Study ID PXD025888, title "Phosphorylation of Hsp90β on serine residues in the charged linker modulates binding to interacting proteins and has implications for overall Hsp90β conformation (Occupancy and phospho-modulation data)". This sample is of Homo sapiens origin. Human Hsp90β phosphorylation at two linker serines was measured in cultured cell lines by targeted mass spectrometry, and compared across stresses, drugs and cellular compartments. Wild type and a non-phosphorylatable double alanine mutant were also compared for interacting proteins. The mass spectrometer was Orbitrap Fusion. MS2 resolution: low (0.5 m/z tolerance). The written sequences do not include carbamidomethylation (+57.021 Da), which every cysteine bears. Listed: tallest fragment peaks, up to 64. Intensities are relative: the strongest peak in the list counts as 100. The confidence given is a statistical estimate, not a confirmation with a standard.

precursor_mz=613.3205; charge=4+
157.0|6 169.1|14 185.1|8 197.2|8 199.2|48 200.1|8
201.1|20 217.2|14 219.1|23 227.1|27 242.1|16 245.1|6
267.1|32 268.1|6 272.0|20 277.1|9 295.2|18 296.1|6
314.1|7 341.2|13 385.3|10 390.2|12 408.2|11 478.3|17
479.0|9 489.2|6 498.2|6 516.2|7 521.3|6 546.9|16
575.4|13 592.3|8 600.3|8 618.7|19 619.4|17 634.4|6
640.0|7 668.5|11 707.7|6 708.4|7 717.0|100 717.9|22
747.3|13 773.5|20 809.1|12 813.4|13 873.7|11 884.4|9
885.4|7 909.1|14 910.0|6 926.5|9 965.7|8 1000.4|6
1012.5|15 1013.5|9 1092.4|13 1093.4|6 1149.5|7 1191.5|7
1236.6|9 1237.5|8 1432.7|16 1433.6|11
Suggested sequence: LLYMLAEALPVSHGAHFSGDVSK[Label:13C(6)15N(2)]
P(correct): 0.99
PTMs: a heavy SILAC label on K23 | Calculated monoisotopic mass: 2449.2555 Da | Explained intensity: 56% | Backbone bonds with an ion: 17 of 22 | Protein's organism: Homo sapiens | Measured neutral mass: 2449.253 Da
Peak annotations:
157.0|6[unassigned] 169.1|14[unassigned] 185.1|8[unassigned] 197.2|8[unassigned] 199.2|48[a2] 200.1|8[unassigned]
201.1|20[unassigned] 217.2|14[unassigned] 219.1|23[unassigned] 227.1|27[b2] 242.1|16[y2] 245.1|6[unassigned]
267.1|32[unassigned] 268.1|6[unassigned] 272.0|20[unassigned] 277.1|9[unassigned] 295.2|18[unassigned] 296.1|6[unassigned]
314.1|7[unassigned] 341.2|13[y3] 385.3|10[unassigned] 390.2|12[b3] 408.2|11[unassigned] 478.3|17[y9++ or y14+++]
479.0|9[unassigned] 489.2|6[unassigned] 498.2|6[unassigned] 516.2|7[y15+++] 521.3|6[b4] 546.9|16[unassigned]
575.4|13[y11++] 592.3|8[unassigned] 600.3|8[y6] 618.7|19[y12++] 619.4|17[unassigned] 634.4|6[b5]
640.0|7[unassigned] 668.5|11[y13++] 707.7|6[unassigned] 708.4|7[unassigned] 717.0|100[y14++] 717.9|22[unassigned]
747.3|13[y7] 773.5|20[y15++] 809.1|12[y16++] 813.4|13[unassigned] 873.7|11[y17++] 884.4|9[y8]
885.4|7[unassigned] 909.1|14[y18++] 910.0|6[unassigned] 926.5|9[b17++] 965.7|8[y19++] 1000.4|6[b9-H2O]
1012.5|15[y10] 1013.5|9[y10 M+1] 1092.4|13[unassigned] 1093.4|6[unassigned] 1149.5|7[y11] 1191.5|7[unassigned]
1236.6|9[y12] 1237.5|8[y12 M+1] 1432.7|16[y14] 1433.6|11[y14 M+1]